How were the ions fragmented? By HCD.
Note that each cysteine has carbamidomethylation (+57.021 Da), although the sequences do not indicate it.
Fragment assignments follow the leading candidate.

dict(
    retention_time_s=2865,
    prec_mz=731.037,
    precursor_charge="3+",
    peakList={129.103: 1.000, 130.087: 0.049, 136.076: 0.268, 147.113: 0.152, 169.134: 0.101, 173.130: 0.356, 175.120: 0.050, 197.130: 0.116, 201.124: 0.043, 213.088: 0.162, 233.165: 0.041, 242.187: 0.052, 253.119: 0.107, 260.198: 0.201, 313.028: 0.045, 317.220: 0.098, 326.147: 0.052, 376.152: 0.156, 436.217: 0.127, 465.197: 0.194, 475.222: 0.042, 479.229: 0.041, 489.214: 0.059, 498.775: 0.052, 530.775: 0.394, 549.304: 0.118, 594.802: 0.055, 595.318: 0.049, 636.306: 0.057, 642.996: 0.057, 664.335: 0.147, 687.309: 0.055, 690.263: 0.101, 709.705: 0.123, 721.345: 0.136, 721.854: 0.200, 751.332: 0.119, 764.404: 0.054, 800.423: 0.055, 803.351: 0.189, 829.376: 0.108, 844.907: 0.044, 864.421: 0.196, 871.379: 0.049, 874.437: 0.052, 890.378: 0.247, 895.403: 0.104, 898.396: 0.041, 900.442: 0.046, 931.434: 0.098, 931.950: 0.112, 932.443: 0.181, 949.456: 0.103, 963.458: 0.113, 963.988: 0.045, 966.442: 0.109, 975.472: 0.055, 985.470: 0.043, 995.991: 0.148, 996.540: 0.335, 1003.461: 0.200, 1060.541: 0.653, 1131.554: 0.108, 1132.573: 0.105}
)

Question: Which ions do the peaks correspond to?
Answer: 147.113 -> y1; 260.198 -> y2; 317.220 -> y3; 636.306 -> y6; 751.332 -> y7; 864.421 -> y8; 1060.541 -> y10; 530.775 -> y10^2; 874.437 -> y16^2; 931.950 -> y17^2; 995.991 -> y18^2; 201.124 -> b2; 890.378 -> b8; 1003.461 -> b9; 1131.554 -> b10; 129.103 -> y1-H2O; 130.087 -> y1-NH3; 242.187 -> y2-H2O; 800.423 -> y8-CH4SO; 996.540 -> y10-CH4SO; 498.775 -> y10-CH4SO^2; 963.988 -> y18-CH4SO^2; 173.130 -> a2; 975.472 -> a9; 709.705 -> precursor-CH4SO^3

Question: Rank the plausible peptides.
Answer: SIKDDSEDLKPVIDGM[+15.9949]DGIK - 99%

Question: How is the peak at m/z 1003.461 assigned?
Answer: m/z 1003.461 corresponds to b9, i.e. the first 9 residues (SIKDDSEDL), charge 1+.

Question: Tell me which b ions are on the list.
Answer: b2, b8, b9 and b10.

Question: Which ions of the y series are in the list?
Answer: y1, y2, y3, y6, y7, y8, y10, y16, y17 and y18.

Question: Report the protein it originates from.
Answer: Protein kinase C zeta type (PRKCZ, Q05513), residues 223 to 242.